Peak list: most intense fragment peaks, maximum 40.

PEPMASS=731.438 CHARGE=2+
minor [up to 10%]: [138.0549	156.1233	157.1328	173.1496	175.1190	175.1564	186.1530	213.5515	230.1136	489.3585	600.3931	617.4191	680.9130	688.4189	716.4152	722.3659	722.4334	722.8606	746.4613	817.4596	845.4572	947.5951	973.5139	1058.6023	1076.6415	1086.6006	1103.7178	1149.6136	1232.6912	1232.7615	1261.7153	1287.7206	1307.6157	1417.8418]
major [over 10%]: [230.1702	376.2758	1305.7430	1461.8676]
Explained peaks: 376.2758 = y1+, 489.3585 = y2+, 617.4191 = y3+, 746.4613 = y4+, 1103.7178 = y5+, 1232.7615 = y6+, 680.9130 = y7++, 230.1136 = b2+, 716.4152 = b4+, 845.4572 = b5+, 973.5139 = b6+, 1086.6006 = b7+, 600.3931 = y3-NH3+, 688.4189 = a4+, 817.4596 = a5+, 1058.6023 = a7+, 722.4334 = precursor-H2O++, 1461.8676 = precursor+, 230.1702 = tag ion
Candidate sequences:
#1 TQEK(+229.16)EQIK(+229.16) [99%]
Mods: a TMT 6/10/11-plex tag on K4 and a TMT 6/10/11-plex tag on K8; Formula: C58[13C]8H114N14[15N]2O20; Calculated mass: 1460.8604 Da; Explained intensity: 68%; Bond coverage: 7 of 7; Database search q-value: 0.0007; Protein: Keratin, type II cytoskeletal 8 (KRT8, P05787); Measured neutral mass: 1460.861 Da

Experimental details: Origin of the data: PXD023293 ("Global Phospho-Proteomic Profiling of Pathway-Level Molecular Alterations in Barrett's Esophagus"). The sample was taken from Homo sapiens. enzyme=trypsin. MS used: Q Exactive HF-X. Note that fragments of known charge are reported as if singly charged.